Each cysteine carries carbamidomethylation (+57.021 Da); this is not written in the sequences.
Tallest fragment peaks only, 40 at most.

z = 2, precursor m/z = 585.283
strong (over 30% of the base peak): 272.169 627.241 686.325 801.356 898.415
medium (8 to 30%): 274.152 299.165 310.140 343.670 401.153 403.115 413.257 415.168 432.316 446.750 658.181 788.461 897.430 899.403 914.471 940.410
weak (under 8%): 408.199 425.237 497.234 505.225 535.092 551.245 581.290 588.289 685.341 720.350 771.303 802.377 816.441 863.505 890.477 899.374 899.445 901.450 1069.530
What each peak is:
mz,ion
272.169,y2+
686.325,y6+
343.670,y6++
801.356,y7+
581.290,b6+
898.415,b9+
310.140,int(PDP)
627.241,int(PDPAMN[Deamidated])
Shortlist:
1) TGLPDPAMN[Deamidated]PR (prob. 0.50)
2) anything else (prob. 0.50)

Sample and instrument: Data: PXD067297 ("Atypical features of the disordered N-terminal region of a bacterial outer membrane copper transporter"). Material from Caulobacter vibrioides NA1000 was analysed. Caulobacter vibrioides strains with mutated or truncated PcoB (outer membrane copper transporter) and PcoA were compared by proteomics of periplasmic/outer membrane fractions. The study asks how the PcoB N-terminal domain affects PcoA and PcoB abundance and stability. Experimental condition: strain: NA1000; medium: PYE. Proteins were subjected to digestion with trypsin. The peptides were measured on timsTOF Pro.